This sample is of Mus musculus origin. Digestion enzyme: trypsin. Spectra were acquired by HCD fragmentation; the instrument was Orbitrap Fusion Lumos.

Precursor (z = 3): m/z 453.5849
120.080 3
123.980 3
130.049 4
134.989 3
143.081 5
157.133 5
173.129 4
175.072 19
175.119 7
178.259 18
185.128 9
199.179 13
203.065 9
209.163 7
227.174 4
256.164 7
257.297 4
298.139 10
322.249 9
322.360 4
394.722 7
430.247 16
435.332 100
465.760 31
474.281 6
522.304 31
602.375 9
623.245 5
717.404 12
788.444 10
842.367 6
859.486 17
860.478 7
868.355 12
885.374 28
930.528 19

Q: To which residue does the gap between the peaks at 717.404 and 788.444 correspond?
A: The distance between the peaks is 71.040, which fits the residue mass of alanine (A), 71.037.

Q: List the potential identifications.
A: DSILAAADKWLR, probability 99%

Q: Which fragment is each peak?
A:
| m/z | ion |
|---|---|
| 175.119 | y_1 |
| 474.281 | y_3 |
| 602.375 | y_4 |
| 717.404 | y_5 |
| 788.444 | y_6 |
| 394.722 | y_6^2+ |
| 859.486 | y_7 |
| 430.247 | y_7^2+ |
| 930.528 | y_8 |
| 465.760 | y_8^2+ |
| 522.304 | y_9^2+ |
| 203.065 | b_2 |
| 298.139 | b_3-H2O |
| 175.072 | a_2 |
| 143.081 | int AA |
| 157.133 | int LA-CO |
| 185.128 | int LA |
| 199.179 | int IL-CO |
| 227.174 | int IL |
| 256.164 | int LAA |

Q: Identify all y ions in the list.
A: y1, y3, y4, y5, y6, y7, y8 and y9.

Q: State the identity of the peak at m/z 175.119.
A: m/z 175.119, ion y_1, the last residue (R), charge 1+.